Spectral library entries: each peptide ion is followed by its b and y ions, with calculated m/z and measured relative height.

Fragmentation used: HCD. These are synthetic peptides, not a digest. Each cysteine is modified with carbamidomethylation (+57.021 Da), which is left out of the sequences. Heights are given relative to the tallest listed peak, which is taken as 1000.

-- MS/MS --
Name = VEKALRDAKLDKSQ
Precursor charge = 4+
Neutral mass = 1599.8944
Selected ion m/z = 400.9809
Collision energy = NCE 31
mass/charge,height,label
147.076,290,y1
229.118,250,b2
234.108,250,y2
239.119,60,y4(2+)
295.661,70,y5(2+)
357.213,110,b3
359.708,70,y6(2+)
362.203,210,y3
391.891,50,y10(3+)
395.227,580,y7(2+)
406.735,110,b7(2+)
415.570,120,y11(3+)
428.250,60,b4
442.253,70,b8(2+)
458.268,460,y12(3+)
477.230,470,y4
501.283,470,y13(3+)
506.301,320,b9(2+)
530.791,60,y9(2+)
587.333,200,y10(2+)
590.314,590,y5
622.852,1000,y11(2+)
686.899,70,y12(2+)
718.409,60,y6
883.500,80,b8

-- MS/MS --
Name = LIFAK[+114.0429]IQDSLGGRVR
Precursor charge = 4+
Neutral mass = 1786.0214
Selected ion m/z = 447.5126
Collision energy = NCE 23
mass/charge,height,label
227.175,110,b2
367.544,10,y10(3+)
372.727,40,y7(2+)
430.241,70,y8(2+)
448.257,70,y11(3+)
471.936,80,y12(3+)
494.270,120,y9(2+)
520.958,1000,y13(3+)
550.812,110,y10(2+)
558.653,100,y14(3+)
671.881,70,y11(2+)
687.419,10,b5
707.400,50,y12(2+)

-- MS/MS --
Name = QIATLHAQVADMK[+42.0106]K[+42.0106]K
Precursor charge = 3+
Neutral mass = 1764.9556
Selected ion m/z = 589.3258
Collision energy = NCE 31
mass/charge,height,label
147.113,240,y1
242.150,130,b2
309.686,50,y4(2+)
317.218,380,y2
402.718,40,y6(2+)
487.324,280,y3
618.364,440,y4
620.329,380,y10(2+)
676.871,100,y11(2+)
727.395,260,y12(2+)
733.391,780,y5
735.415,120,b7
762.914,1000,y13(2+)
804.428,830,y6
819.456,120,y14(2+)
903.497,470,y7
1031.555,260,y8
1102.593,410,y9

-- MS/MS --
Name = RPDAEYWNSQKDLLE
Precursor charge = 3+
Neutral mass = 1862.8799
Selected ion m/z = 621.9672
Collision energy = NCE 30
mass/charge,height,label
148.060,1000,y1
254.161,80,b2
261.145,260,y2
366.669,10,b6(2+)
369.188,100,b3
416.724,10,y7(2+)
440.225,50,b4
459.709,60,b7(2+)
516.730,40,b8(2+)
560.246,50,b9(2+)
569.268,350,b5
617.350,80,y5
624.276,10,b10(2+)
688.323,30,b11(2+)
732.331,660,b6
745.409,50,y6
745.837,880,b12(2+)
802.379,580,b13(2+)
832.441,120,y7
858.921,70,b14(2+)
918.410,230,b7
946.484,100,y8
1032.453,130,b8
1119.485,50,b9
1247.544,150,b10

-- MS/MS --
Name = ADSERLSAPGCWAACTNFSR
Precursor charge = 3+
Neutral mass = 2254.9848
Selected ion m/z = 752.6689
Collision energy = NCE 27
mass/charge,height,label
175.119,70,y1
187.071,30,b2
262.151,80,y2
392.674,120,y6(2+)
409.219,60,y3
428.193,50,y7(2+)
463.711,40,y8(2+)
464.230,50,b9(2+)
492.741,30,b10(2+)
523.262,140,y4
556.751,80,y9(2+)
559.247,40,b5
572.756,150,b11(2+)
624.310,330,y5
636.766,50,y10(2+)
665.796,190,b12(2+)
672.331,50,b6
701.314,250,b13(2+)
713.803,500,y12(2+)
736.833,90,b14(2+)
749.322,50,y13(2+)
759.363,130,b7
784.341,640,y6
816.848,20,b15(2+)
830.400,830,b8
855.378,1000,y7
926.415,650,y8
927.430,290,y16(2+)
984.474,140,b10
991.952,20,y17(2+)
1035.468,40,y18(2+)
1112.494,200,y9
1144.505,400,b11
1329.546,30,y11
1330.584,80,b12
1401.622,40,b13
1472.659,40,b14

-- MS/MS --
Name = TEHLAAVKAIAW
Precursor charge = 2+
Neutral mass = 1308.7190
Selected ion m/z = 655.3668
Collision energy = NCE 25
mass/charge,height,label
205.097,500,y1
231.098,91,b2
276.134,500,y2
368.156,591,b3
389.218,45,y3
461.261,273,b9(2+)
481.241,318,b4
517.803,91,b10(2+)
540.322,1000,y10(2+)
552.278,182,b5
553.322,409,b11(2+)
588.350,136,y5
623.315,227,b6
687.419,136,y6
722.383,455,b7
758.456,182,y7
829.493,545,y8
921.515,182,b9
942.577,318,y9
1034.599,500,b10
1105.636,273,b11

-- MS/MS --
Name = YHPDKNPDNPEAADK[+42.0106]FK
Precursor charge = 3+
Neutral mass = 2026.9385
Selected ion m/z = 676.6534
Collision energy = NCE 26
mass/charge,height,label
301.130,520,b2
464.287,20,y3
474.245,90,y8(2+)
484.217,40,b8(2+)
541.239,20,b9(2+)
650.351,30,y5
694.328,10,y12(2+)
721.388,40,y6
758.376,20,y13(2+)
815.889,20,y14(2+)
850.430,10,y7
864.415,1000,y15(2+)
947.483,110,y8
1061.526,40,y9
1081.470,10,b9
1273.606,50,y11

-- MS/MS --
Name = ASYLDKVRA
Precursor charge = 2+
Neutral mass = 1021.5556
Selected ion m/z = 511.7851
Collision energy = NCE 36
mass/charge,height,label
159.076,120,b2
237.163,20,y4(2+)
246.156,90,y2
294.677,40,y5(2+)
322.140,70,b3
345.224,150,y3
351.219,190,y6(2+)
432.751,260,y7(2+)
467.261,50,b8(2+)
473.319,620,y4
476.267,300,y8(2+)
588.346,1000,y5
678.346,40,b6
701.430,710,y6
777.414,40,b7
864.494,240,y7
951.526,60,y8

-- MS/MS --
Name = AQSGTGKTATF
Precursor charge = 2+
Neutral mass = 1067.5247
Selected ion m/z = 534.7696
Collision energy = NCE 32
mass/charge,height,label
166.086,380,y1
200.103,1000,b2
267.134,260,y2
287.135,150,b3
499.251,30,y10(2+)
567.314,90,y5
624.335,210,y6
630.321,20,b7
725.383,100,y7
731.368,40,b8
782.404,240,y8
802.405,80,b9
869.436,880,y9
903.453,30,b10

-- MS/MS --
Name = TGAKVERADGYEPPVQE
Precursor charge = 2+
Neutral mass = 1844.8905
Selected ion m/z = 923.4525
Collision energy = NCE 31
mass/charge,height,label
148.060,10,y1
276.119,130,y2
358.208,20,b4
457.277,30,b5
472.240,70,y4
569.293,1000,y5
574.788,20,b11(2+)
639.310,70,b12(2+)
687.836,320,b13(2+)
736.362,160,b14(2+)
742.421,20,b7
785.897,140,b15(2+)
813.458,30,b8
849.926,130,b16(2+)
928.485,110,b9
1148.569,90,b11
1260.585,30,y11
1277.612,760,b12
1374.665,60,b13
1389.628,40,y12
1488.697,30,y13
1570.786,80,b15

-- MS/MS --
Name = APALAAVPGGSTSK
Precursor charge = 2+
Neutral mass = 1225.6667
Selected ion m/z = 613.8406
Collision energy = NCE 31
mass/charge,height,label
147.113,20,y1
169.097,260,b2
240.134,330,b3
335.193,20,y3
353.218,240,b4
422.225,20,y4
424.255,190,b5
495.293,140,b6
536.267,30,y6
578.322,70,y13(2+)
594.361,60,b7
633.320,1000,y7
732.389,210,y8
803.426,300,y9
874.463,470,y10
987.547,150,y11
1058.584,140,y12